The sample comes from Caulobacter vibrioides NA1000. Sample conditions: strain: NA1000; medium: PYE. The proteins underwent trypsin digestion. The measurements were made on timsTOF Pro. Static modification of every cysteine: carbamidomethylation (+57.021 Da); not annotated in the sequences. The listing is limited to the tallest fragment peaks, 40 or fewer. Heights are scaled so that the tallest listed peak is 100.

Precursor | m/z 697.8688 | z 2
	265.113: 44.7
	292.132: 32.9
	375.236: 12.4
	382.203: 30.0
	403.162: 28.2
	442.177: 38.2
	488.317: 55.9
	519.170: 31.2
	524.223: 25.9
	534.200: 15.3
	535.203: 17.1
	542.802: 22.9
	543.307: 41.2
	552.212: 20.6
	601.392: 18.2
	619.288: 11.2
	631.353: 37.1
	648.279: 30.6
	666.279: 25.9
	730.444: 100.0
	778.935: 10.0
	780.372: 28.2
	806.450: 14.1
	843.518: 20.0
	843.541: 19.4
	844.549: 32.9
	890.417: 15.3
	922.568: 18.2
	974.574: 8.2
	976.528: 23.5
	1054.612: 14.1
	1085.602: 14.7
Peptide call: EYQMLELLSLR [0.99]
Modified residues: none | Calculated mass: 1393.7275 Da | Explained intensity: 43% | Neutral mass: 1393.723 Da | Residues the ladder does not order: E1-Q3, S9-R11
Peak assignments:
  375.24 y(3)
  488.32 y(4)
  601.39 y(5)
  730.44 y(6)
  843.52 y(7)
  974.57 y(8)
  552.21 b(4)
  1085.60 y(9)-NH3
  543.31 y(9)-NH3²⁺
  403.16 b(3)-H2O
  534.20 b(4)-H2O
  648.28 b(5)-NH3